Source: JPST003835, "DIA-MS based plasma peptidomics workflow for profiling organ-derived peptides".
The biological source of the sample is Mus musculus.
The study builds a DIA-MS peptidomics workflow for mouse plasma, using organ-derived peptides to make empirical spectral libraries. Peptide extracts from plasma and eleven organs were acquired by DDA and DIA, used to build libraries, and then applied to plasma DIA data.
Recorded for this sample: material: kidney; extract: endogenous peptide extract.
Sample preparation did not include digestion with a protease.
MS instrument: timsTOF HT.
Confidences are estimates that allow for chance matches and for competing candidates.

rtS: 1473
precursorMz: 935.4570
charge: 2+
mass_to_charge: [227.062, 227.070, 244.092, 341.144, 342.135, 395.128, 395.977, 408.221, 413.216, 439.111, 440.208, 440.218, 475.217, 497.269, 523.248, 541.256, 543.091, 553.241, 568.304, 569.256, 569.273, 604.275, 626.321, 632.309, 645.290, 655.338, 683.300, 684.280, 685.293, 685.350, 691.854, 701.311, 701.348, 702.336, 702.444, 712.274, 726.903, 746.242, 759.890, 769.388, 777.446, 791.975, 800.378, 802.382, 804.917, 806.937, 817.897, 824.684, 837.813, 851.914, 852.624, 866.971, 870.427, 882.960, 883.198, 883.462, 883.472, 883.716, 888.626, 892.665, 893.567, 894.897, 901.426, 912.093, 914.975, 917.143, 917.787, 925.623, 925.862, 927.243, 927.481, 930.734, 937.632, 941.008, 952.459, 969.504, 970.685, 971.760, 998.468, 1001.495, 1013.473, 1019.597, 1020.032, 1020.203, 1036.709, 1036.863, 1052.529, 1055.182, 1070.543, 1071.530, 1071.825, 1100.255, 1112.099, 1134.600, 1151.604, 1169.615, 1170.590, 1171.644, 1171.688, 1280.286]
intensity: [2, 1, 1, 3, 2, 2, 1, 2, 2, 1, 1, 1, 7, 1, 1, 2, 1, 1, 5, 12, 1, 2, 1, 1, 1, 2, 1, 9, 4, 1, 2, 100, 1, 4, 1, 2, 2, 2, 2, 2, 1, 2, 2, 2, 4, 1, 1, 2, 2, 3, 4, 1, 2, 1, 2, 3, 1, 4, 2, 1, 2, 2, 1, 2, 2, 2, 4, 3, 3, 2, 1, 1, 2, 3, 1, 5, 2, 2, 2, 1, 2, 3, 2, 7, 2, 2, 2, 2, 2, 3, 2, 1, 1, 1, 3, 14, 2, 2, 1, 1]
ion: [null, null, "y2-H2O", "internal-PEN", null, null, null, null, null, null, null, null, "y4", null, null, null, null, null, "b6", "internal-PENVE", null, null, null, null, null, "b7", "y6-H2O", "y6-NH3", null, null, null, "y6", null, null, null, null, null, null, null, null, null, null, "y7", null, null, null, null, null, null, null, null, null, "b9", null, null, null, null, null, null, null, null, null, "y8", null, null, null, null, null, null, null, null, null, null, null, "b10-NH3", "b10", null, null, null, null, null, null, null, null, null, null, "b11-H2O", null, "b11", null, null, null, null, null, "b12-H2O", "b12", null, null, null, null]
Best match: VQGPSVSSQVTVPENVEN (90%)
Modifications: none | Elemental formula: C78H128N22O31 | Explained intensity: 52% | Backbone bonds with an ion: 7 of 17 | Neutral mass: 1868.899 Da | Stretches of unproven order: V1-V6, S8-Q9, P13-E14, N15-N18